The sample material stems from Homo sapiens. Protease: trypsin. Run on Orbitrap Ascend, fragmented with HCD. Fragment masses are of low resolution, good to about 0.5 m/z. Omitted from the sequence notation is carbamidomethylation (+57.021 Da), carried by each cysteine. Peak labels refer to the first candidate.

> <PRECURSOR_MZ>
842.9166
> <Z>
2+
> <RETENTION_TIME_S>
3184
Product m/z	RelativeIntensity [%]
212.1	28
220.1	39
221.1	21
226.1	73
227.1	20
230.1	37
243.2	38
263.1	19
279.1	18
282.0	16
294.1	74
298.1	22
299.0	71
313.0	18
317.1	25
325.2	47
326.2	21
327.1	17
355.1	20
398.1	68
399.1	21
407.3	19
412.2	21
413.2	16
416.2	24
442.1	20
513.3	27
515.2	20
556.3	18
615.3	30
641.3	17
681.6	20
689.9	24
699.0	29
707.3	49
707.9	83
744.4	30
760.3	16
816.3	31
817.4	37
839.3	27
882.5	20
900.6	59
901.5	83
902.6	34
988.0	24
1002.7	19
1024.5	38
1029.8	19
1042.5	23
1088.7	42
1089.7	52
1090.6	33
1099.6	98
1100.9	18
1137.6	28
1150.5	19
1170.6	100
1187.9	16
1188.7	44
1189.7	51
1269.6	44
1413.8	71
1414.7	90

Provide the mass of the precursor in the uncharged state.
1683.819 Da = 2 × (m/z − 1.00728).

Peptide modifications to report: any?
Yes, list a heavy SILAC label on K17.

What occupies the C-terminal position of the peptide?
Lysine (K).

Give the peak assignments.
355.1 y3 +LSK(+8), 615.3 y5 +ME, 744.4 y6 +E, 1042.5 y10, 1099.6 y11 +G, 1170.6 y12 +A, 1269.6 y13 +V, 230.1 b2 +ND, 317.1 b3 +S, 416.2 b4 +V, 515.2 b5 +V, 212.1 b2-18, 299.0 b3-18, 398.1 b4-18

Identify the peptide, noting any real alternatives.
NDSVVAGGGAIEMELSK(+8) [near certain]

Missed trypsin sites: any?
No, none.

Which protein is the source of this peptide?
T-complex protein 1 subunit eta (CCT7, Q99832), residues 402 to 418.